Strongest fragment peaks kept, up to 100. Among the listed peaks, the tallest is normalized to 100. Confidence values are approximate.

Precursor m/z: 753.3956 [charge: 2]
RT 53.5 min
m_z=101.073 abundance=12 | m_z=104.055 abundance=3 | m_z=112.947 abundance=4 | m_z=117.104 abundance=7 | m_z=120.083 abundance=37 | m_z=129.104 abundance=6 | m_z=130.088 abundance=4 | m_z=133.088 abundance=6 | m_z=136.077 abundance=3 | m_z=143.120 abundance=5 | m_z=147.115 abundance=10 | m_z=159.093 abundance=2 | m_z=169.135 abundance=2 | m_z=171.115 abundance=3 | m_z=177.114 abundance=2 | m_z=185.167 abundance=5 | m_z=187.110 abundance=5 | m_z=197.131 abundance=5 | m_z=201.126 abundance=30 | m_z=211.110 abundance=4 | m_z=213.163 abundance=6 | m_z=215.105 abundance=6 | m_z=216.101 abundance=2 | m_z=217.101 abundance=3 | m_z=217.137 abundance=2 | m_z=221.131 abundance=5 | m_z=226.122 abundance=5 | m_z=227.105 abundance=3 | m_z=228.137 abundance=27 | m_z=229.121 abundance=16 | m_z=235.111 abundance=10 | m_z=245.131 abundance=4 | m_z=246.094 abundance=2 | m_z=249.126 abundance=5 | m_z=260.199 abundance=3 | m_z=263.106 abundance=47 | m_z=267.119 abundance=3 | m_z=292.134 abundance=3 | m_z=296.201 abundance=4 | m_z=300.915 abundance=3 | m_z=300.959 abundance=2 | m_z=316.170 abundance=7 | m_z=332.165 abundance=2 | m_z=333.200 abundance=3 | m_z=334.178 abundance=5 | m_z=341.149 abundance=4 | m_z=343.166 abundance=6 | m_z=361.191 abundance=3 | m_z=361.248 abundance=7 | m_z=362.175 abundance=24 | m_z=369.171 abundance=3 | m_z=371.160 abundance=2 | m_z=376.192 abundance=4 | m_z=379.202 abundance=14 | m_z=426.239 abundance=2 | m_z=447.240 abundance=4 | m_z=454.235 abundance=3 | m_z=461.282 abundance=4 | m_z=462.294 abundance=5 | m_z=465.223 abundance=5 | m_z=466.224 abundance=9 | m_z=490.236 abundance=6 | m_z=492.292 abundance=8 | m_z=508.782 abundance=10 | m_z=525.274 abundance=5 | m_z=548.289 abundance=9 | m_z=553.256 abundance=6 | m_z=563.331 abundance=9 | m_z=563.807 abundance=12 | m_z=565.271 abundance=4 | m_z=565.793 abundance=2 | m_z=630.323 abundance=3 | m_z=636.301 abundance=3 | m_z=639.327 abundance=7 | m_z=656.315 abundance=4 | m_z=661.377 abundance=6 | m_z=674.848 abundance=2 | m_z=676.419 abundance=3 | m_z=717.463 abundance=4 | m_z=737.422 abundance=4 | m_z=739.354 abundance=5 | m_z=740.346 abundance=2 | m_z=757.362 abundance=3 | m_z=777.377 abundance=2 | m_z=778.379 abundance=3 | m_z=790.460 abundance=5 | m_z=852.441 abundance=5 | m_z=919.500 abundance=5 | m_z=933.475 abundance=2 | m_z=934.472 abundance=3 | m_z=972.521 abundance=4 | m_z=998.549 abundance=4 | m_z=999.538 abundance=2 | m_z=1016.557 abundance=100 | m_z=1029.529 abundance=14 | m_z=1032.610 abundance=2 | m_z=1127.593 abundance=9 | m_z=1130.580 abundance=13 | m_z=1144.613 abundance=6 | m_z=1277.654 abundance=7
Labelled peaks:
y9: 1016.56
b2: 263.11
Imm-F: 120.08
int. VQ: 228.14
b3: 362.18
Imm-Q: 101.07
y10-H2O(2+): 563.81
y1: 147.12
y9(2+): 508.78
a2: 235.11
y10-NH3: 1127.59
y5: 563.33
y4: 492.29
int. LAM: 316.17
y3: 361.25
b4: 490.24
int. DV: 215.11
y10: 1144.61
y1-H2O: 129.10
int. DVQ: 343.17
y7: 790.46
int. PENLA: 525.27
int. DV-CO: 187.11
a3: 334.18
y8: 919.50
int. QP: 226.12
y1-NH3: 130.09
y9-H2O: 998.55
int. PENLAM: 656.32
int. PEN: 341.15
int. VQPE: 454.24
y6: 676.42
y2: 260.20
Imm-M: 104.06
int. PE: 227.11
y9-NH3: 999.54
Interpretation: FDVQPENLAMTIK (prob. 99%)
Modified residues: none; Precursor mass error: +11.3 ppm; Backbone bonds with an ion: 11 of 12; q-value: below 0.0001; Protein: Shikimate dehydrogenase (NADP(+)) (aroE, A0A9Q3XTT0); Species: Leuconostoc gasicomitatum

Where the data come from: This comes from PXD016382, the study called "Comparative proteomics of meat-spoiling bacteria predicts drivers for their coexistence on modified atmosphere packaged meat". Experimental condition: material: bacterial cells; medium: meat simulation medium; time: exponential growth phase. Cleaved with trypsin. Run on Q Exactive HF-X, fragmented with HCD.